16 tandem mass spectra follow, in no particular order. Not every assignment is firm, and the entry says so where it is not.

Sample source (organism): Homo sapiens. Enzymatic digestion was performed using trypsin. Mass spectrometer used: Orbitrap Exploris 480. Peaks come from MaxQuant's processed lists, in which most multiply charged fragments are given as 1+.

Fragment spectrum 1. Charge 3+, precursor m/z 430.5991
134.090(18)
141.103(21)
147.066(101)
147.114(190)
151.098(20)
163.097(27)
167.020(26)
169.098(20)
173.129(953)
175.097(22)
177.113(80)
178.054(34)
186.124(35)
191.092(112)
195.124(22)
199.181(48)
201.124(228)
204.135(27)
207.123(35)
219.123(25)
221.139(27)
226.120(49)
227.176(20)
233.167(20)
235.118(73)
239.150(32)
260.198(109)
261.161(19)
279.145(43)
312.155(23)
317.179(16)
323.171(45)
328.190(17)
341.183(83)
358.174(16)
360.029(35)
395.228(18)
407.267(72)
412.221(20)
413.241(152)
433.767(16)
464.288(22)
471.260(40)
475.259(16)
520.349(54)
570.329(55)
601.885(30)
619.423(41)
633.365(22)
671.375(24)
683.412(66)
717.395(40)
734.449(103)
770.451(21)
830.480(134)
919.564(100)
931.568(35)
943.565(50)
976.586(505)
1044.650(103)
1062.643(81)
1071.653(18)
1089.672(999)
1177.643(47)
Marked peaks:
y1	147.114
a2	173.129
int LL-CO	199.181
b2	201.124
y3^2	204.135
int LL	227.176
int LF-CO	233.167
y2	260.198
int LF	261.161
int DVL	328.190
int GK(cam)D	358.174
y3	407.267
int LGK(cam)D	471.260
int DVLF	475.259
y4	520.349
y10^2	601.885
y5	619.423
b6	671.375
y6	734.449
b7	770.451
y7	919.564
y8	976.586
y9-H2O	1071.653
y9	1089.672
Ranking:
  SLLGK(cam)DVLFLK, probability 75%
Precursor neutral mass: 1288.775 Da

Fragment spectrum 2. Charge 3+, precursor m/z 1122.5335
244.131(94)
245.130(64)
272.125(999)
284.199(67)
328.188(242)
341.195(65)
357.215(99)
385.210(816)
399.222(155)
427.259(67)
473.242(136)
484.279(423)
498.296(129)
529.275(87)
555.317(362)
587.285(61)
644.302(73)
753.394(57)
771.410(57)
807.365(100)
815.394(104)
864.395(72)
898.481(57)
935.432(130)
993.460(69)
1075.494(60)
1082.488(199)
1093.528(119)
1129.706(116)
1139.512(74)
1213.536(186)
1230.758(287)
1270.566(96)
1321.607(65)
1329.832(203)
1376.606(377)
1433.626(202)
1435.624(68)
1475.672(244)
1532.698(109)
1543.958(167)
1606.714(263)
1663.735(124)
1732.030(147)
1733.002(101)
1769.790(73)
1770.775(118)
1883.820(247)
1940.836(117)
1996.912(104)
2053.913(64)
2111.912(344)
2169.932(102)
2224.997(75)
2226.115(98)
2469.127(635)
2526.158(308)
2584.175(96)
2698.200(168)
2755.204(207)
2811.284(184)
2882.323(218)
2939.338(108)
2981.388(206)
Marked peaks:
a2	244.131
int PF	245.130
b2	272.125
int IVA	284.199
int DIV	328.188
y3	341.195
a3	357.215
b3	385.210
int DPFI	473.242
b4	484.279
y5	529.275
b5	555.317
y6	644.302
y7	807.365
y8	935.432
y9	1082.488
y10	1213.536
y11	1376.606
y12	1475.672
y13	1606.714
y14	1769.790
y15	1883.820
y16	1996.912
y17	2111.912
y18	2224.997
y20	2469.127
y21	2584.175
y22	2698.200
y23	2811.284
y24	2882.323
y25	2981.388
Ranking:
  (cam)-VDIVAINDPFIDLNYMVYMFQYDSTHGK, probability 75%
Precursor neutral mass: 3364.579 Da

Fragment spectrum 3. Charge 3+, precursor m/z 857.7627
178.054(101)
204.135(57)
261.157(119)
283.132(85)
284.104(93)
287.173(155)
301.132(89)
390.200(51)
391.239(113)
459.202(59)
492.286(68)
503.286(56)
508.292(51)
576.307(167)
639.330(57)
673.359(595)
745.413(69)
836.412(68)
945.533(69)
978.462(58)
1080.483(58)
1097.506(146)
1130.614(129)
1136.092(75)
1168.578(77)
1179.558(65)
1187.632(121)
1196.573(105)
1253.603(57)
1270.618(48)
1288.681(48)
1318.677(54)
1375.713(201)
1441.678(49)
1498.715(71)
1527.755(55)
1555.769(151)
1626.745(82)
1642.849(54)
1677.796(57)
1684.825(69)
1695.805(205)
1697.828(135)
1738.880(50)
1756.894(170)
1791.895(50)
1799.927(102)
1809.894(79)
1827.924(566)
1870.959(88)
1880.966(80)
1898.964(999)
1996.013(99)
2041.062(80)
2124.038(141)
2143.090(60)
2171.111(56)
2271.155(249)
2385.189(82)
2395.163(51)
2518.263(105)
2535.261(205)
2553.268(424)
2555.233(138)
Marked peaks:
y1	204.135
y2	261.157
b2-NH3	284.104
b2	301.132
y3	390.200
y4	503.286
y6	745.413
y8	945.533
b19^2	978.462
b9-NH3	1080.483
b9	1097.506
y11	1130.614
y22^2	1136.092
a10	1168.578
b10-NH3	1179.558
y12	1187.632
b10	1196.573
y13	1288.681
y14	1375.713
b13	1441.678
b14	1498.715
b16	1626.745
y20	2041.062
y22	2271.155
y23	2385.189
Ranking:
  WNTEDKVSHVSTGGGASLELLEGK(cam), probability 65%
  WNTEDKVSHVSTGGGASLELLE(cam)GK, probability 10%
Precursor neutral mass: 2570.266 Da

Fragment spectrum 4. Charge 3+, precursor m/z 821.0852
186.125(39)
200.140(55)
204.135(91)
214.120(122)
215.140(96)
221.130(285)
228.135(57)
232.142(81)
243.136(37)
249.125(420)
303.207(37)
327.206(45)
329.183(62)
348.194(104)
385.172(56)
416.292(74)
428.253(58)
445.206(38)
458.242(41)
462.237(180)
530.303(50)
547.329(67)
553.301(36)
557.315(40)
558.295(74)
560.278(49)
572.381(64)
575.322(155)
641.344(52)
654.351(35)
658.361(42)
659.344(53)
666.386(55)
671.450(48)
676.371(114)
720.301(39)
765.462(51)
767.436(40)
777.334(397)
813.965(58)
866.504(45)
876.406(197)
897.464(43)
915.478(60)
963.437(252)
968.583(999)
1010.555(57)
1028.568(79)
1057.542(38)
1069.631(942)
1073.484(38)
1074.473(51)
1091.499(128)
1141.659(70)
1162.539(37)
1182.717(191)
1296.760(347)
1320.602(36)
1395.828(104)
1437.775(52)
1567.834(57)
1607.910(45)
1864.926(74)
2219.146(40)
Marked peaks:
a2	215.140
y2	232.142
b2	243.136
int IK(cam)E	428.253
b8^2	458.242
y5	560.278
y6	720.301
y7	777.334
y8	876.406
b8-H2O	897.464
b8	915.478
y9	963.437
b9-H2O	1010.555
b9	1028.568
y20-H2O^2	1057.542
y10-H2O	1073.484
y10-NH3	1074.473
y10	1091.499
b10	1141.659
y11	1162.539
y13	1320.602
b15-H2O	1567.834
y21	2219.146
Ranking:
  ELSGTIK(cam)EILGTAQSVGC(cam)NVDGR, probability 50%
  ELSGTIKE(cam)ILGTAQSVGC(cam)NVDGR, probability 10%
  (cam)-ELSGTIKEILGTAQSVGC(cam)NVDGR, probability 10%
Precursor neutral mass: 2460.234 Da

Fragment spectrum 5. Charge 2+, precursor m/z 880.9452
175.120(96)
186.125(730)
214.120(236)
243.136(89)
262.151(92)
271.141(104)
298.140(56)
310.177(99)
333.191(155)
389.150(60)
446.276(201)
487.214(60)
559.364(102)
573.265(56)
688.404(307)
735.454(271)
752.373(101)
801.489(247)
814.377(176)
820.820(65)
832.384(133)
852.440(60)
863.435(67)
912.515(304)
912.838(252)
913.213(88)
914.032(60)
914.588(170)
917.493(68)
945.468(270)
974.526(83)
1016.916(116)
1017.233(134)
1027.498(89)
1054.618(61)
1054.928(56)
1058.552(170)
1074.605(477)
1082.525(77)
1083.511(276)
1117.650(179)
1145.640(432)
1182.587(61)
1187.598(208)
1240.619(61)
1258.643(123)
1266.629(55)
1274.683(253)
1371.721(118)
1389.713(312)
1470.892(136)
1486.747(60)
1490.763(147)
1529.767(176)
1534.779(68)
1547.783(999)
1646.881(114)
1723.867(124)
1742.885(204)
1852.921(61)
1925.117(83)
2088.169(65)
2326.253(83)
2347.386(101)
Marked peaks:
y1	175.120
a2	186.125
b2	214.120
int IE	243.136
y2	262.151
b3	271.141
y3	333.191
y4	446.276
b5	487.214
y5	559.364
y6	688.404
y7	801.489
y9	1074.605
y10	1145.640
y11	1274.683
y12	1389.713
y13	1490.763
y14-H2O	1529.767
y14	1547.783
Ranking:
  (cam)-GVGTDEAC(cam)LIEILASR, probability 60%
Precursor neutral mass: 1759.876 Da

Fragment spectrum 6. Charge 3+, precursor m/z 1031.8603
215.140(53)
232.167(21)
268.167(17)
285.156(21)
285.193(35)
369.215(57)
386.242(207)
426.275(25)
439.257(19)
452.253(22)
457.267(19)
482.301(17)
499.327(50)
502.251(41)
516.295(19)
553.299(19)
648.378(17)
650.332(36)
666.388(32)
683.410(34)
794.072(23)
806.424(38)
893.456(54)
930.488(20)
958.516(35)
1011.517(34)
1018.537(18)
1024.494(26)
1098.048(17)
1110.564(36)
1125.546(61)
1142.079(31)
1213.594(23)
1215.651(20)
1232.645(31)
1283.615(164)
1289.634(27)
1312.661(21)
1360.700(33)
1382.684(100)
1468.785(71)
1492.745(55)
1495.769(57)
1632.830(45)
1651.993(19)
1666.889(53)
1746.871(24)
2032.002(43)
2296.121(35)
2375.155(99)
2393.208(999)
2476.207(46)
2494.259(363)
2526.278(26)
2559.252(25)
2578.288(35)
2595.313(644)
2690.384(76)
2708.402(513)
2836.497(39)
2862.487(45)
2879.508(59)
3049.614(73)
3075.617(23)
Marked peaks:
b2	215.140
b3-NH3	369.215
b3	386.242
b4-NH3	482.301
b4	499.327
y5	650.332
b6-H2O	683.410
y7	806.424
y8	893.456
y17^2	930.488
y9	1024.494
y20^2	1098.048
y10	1125.546
y12	1283.615
y24-NH3^2	1289.634
y13	1382.684
y14	1495.769
y15	1632.830
y16	1746.871
y19	2032.002
y21	2296.121
y22-H2O	2375.155
y23-H2O	2476.207
Ranking:
  TLK(carb)LTTPTYGDLNHLVSATMSGVTTC(cam)LR, probability 90%
Precursor neutral mass: 3092.559 Da

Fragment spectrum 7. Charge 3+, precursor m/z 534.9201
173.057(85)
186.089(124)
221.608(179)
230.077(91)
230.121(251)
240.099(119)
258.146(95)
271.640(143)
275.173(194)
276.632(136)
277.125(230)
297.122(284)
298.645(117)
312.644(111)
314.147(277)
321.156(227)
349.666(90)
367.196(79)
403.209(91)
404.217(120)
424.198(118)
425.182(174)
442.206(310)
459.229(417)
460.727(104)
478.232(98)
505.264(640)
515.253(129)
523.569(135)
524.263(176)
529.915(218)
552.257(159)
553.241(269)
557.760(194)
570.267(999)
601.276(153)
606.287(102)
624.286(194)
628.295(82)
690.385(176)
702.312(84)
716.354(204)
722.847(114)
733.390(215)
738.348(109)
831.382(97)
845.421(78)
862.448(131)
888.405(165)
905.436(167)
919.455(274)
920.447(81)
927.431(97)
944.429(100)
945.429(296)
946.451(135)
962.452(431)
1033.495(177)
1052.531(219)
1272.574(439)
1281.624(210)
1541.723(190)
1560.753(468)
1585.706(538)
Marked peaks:
int GD	173.057
b2	186.089
int GGD	230.077
y2-NH3	258.146
y2	275.173
b3-NH3	297.122
b3	314.147
y6^2	367.196
y3	404.217
b4-H2O	424.198
b4-NH3	425.182
b4	442.206
y4	505.264
b5-H2O	552.257
b5-NH3	553.241
b5	570.267
y6-NH3	716.354
y6	733.390
y7-NH3	831.382
y8-NH3	888.405
y8	905.436
y9-NH3	945.429
y9	962.452
y10	1033.495
y12-NH3	1272.574
Ranking:
  QGQQQAGGDGK(carb)TEQK, probability 90%
Source protein: Isoform 2 of Heterogeneous nuclear ribonucleoprotein U (HNRNPU, Q00839-2); Residues: 205-219; Precursor neutral mass: 1601.738 Da

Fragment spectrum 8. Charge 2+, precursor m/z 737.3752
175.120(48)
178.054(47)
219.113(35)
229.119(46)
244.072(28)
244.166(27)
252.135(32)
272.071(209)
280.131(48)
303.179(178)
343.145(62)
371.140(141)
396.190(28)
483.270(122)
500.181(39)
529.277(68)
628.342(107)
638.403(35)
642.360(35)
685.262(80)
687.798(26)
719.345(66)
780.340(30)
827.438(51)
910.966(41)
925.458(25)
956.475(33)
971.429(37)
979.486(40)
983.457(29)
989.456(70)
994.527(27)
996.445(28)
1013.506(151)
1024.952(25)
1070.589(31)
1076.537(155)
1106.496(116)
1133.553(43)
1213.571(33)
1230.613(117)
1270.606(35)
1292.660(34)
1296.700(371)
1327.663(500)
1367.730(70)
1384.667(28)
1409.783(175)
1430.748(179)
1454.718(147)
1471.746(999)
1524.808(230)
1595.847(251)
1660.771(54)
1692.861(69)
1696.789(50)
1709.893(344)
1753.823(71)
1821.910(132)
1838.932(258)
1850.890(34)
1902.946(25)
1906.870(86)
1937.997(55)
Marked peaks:
y1	175.120
b2	219.113
y5	529.277
y6	642.360
y8	827.438
y9	956.475
y10	1013.506
Ranking:
  FAAK(carb)GEGQLGPAER, probability 40%
Precursor neutral mass: 1472.736 Da

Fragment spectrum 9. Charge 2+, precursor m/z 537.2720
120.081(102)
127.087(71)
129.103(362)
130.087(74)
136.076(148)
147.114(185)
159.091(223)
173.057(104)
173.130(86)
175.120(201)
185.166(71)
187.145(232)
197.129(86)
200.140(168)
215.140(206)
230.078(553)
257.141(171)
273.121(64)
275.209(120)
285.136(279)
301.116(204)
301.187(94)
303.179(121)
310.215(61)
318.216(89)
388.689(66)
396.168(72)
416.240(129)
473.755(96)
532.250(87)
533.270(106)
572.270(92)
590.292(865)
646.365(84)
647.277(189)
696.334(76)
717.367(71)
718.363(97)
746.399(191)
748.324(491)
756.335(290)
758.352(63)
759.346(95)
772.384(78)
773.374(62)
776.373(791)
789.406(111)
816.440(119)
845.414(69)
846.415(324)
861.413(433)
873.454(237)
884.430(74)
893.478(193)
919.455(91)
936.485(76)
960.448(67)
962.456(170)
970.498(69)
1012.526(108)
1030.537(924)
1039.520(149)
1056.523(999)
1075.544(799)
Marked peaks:
imm. F	120.081
y1-H2O	129.103
y1-NH3	130.087
y1	147.114
a2	257.141
b2	285.136
y2-NH3	301.187
y2	318.216
b3-H2O	396.168
b7	756.335
y7-NH3	772.384
y8-NH3	919.455
y8	936.485
Ranking:
  HFELGGDK(carb)K, probability 40%
Precursor neutral mass: 1072.529 Da

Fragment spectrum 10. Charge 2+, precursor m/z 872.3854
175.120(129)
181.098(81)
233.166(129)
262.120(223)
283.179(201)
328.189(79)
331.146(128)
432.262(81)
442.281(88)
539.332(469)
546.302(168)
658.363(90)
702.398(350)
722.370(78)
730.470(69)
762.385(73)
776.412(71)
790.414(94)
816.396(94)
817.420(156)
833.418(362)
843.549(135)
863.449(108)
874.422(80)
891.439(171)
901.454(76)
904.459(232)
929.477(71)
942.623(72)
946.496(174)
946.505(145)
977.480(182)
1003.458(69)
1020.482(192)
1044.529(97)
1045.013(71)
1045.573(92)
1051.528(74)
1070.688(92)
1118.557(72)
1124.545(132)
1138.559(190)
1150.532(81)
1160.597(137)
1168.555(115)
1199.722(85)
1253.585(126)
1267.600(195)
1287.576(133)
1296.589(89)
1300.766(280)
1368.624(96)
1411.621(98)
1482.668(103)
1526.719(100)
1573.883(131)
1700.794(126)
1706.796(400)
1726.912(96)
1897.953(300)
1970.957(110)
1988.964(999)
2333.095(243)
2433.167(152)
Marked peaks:
y1	175.120
b2	262.120
y4	546.302
y6	776.412
y7	891.439
y8-NH3	1003.458
y8	1020.482
y9-NH3	1150.532
y10	1296.589
y11	1411.621
y12	1482.668
Ranking:
  FNADEFEDMVAEK(carb)R, probability 35%
Precursor neutral mass: 1742.756 Da

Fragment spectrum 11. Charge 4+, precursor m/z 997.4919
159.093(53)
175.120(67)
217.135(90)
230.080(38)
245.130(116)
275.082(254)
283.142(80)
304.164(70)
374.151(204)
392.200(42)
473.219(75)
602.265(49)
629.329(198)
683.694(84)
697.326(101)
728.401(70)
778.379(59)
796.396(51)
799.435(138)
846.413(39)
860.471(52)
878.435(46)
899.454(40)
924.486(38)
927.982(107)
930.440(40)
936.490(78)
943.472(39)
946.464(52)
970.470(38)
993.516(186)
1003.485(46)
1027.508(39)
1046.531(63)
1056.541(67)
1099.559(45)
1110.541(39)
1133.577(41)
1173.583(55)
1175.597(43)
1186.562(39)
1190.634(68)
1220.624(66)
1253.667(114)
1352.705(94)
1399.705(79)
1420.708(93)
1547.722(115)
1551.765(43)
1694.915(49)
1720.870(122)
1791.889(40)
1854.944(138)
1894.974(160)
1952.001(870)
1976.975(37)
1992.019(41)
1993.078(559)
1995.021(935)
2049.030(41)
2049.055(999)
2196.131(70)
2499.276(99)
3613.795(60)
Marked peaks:
y1	175.120
int PF-CO	217.135
int PF	245.130
b2	275.082
y2	304.164
b3	374.151
int PFF	392.200
b4	473.219
b5	602.265
y5	629.329
y17^3	683.694
b6-H2O	697.326
y6	728.401
y7	799.435
y15^2	927.982
y8	993.516
y20^2	1220.624
y10	1253.667
b13	1547.722
y15	1854.944
y16	1952.001
y17	2049.055
y18	2196.131
y30	3613.795
Ranking:
  NC(cam)VVELNFGQKEEPFFPPPEEFVFIH(cam)AVPVEER, probability 75%
Precursor neutral mass: 3985.938 Da

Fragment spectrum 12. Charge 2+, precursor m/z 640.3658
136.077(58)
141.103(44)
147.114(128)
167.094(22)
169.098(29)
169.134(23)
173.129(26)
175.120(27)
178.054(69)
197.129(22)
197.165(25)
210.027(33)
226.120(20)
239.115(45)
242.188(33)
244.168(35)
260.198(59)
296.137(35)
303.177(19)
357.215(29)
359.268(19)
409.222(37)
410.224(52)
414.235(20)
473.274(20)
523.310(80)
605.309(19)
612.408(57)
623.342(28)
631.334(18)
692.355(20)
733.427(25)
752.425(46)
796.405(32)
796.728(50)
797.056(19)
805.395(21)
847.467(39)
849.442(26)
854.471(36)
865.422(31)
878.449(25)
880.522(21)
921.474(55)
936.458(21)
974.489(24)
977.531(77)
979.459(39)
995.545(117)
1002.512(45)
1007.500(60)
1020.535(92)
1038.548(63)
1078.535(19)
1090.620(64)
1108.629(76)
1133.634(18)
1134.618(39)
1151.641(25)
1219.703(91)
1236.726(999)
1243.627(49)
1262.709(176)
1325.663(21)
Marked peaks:
imm. Y	136.077
y1	147.114
y2-H2O	242.188
y2	260.198
int IDK	357.215
y3	359.268
y6	752.425
y7	880.522
b7	921.474
y8-H2O	977.531
y8	995.545
b8	1020.535
y9-H2O	1090.620
y9	1108.629
b9	1133.634
Ranking:
  K(carb)IDKYTEVLK, probability 75%
  (carb)-KIDKYTEVLK, probability 15%
Source protein: Large ribosomal subunit protein uL13 (RPL13A, P40429); Residues: 188-197; Precursor neutral mass: 1278.717 Da

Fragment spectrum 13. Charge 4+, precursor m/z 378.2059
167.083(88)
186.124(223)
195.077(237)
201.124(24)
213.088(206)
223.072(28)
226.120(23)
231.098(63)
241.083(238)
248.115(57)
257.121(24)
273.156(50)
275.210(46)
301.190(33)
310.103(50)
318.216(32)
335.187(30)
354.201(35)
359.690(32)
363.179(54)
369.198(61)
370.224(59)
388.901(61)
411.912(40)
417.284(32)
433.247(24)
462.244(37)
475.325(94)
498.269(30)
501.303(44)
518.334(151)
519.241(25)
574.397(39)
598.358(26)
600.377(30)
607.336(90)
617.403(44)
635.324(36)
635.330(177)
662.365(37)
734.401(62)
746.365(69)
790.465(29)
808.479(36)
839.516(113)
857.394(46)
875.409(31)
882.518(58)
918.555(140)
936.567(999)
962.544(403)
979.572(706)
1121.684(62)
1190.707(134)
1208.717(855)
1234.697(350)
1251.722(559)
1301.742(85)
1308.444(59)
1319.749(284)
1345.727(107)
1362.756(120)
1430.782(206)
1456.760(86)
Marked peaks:
int PGA	226.120
a2	231.098
b2-H2O	241.083
b5-H2O^2	257.121
int SGK	273.156
y2-NH3	301.190
y2	318.216
int PGAH	363.179
y11^3	388.901
y3	417.284
y8-NH3^2	433.247
y4-NH3	501.303
y4	518.334
y5-NH3	600.377
y5	617.403
y7-NH3	808.479
b9-H2O	875.409
y8	882.518
y9-NH3	962.544
y9	979.572
y12-NH3	1234.697
y12	1251.722
y13-H2O	1362.756
Ranking:
  EESGKPGAHVTVK(carb)K, probability 85%
Source protein: Heterogeneous nuclear ribonucleoproteins A2/B1 (HNRNPA2B1, P22626); Residues: 100-113; Precursor neutral mass: 1508.794 Da

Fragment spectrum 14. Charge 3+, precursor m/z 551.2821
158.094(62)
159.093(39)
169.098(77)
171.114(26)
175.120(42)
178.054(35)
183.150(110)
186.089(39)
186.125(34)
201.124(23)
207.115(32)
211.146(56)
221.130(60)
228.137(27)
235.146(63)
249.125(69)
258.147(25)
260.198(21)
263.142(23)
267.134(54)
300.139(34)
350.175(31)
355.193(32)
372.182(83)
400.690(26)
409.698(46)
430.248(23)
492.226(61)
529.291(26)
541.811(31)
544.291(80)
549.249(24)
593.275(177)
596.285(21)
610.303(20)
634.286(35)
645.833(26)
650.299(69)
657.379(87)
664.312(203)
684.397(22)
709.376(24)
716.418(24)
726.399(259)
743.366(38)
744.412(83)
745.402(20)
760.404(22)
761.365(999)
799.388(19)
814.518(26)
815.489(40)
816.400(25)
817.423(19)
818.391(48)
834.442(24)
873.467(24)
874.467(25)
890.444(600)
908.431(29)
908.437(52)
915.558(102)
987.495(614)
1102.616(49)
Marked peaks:
int PA	169.098
int IS	201.124
b3-NH3^2	207.115
int LN	228.137
y2-NH3	258.147
b2-NH3	300.139
y7-H2O^2	372.182
b3	430.248
y4	492.226
b4	544.291
y5	593.275
b5	657.379
y6	664.312
a6	716.418
b6-H2O	726.399
b6	744.412
y7	761.365
b7-H2O	873.467
b7-H2O M+1	874.467
y8	908.431
Ranking:
  (cam)-MKLNISFPATGC(cam)QK, probability 50%
  MK(cam)LNISFPATGC(cam)QK, probability 20%
Precursor neutral mass: 1650.824 Da

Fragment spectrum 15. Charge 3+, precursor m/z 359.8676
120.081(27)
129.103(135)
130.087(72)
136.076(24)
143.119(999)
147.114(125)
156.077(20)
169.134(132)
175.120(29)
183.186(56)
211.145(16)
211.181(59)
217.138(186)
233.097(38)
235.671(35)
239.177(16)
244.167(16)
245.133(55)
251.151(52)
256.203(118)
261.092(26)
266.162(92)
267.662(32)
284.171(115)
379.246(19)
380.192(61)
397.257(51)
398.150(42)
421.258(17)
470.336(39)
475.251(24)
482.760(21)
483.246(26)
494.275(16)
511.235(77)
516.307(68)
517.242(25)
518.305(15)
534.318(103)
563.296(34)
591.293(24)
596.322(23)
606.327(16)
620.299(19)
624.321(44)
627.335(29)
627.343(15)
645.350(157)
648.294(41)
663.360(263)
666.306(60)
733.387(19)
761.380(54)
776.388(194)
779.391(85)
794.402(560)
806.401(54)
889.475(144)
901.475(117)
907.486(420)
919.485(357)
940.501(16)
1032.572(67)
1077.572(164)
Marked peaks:
y1-H2O	129.103
y1-NH3	130.087
a1	143.119
y1	147.114
int LM-CO	217.138
int ME-CO	233.097
int LM	245.133
int HI	251.151
a2	256.203
int ME	261.092
y2-H2O	266.162
y4^2	267.662
y2	284.171
y3-H2O	379.246
int EHI	380.192
y3	397.257
int MEH	398.150
int LMEH	511.235
y4-H2O	516.307
y4	534.318
y5-H2O	645.350
y5	663.360
y6-H2O	776.388
y6	794.402
y7-H2O	889.475
y7	907.486
Ranking:
  (cam)-ILMEHIHK, probability 75%
Precursor neutral mass: 1076.581 Da

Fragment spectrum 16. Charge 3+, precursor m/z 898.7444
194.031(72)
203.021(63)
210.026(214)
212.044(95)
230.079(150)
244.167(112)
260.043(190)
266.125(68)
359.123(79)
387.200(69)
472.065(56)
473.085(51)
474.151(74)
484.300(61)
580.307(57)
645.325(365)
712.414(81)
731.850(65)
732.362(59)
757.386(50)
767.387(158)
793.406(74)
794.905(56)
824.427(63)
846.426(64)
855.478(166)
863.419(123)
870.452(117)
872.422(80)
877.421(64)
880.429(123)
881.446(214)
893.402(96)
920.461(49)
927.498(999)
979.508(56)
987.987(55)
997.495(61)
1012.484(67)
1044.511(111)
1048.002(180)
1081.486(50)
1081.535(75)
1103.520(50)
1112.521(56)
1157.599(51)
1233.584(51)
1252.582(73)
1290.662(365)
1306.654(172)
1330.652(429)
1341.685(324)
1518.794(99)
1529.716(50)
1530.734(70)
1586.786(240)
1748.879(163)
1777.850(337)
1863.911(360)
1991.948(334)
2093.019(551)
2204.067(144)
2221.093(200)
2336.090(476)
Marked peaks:
b2	230.079
b3	359.123
int ETR	387.200
b4	474.151
y5	580.307
y15^2	824.427
y9	920.461
y18-NH3^2	987.987
y23-H2O^2	1252.582
y12	1306.654
y14	1518.794
y16	1748.879
y17	1863.911
y18	1991.948
y19	2093.019
y20-NH3	2204.067
y20	2221.093
y21	2336.090
Ranking:
  (cam)-DGEDQTQDTELVETRPAGDGTFQK, probability 50%
  D(cam)GEDQTQDTELVETRPAGDGTFQK, probability 15%
Precursor neutral mass: 2693.211 Da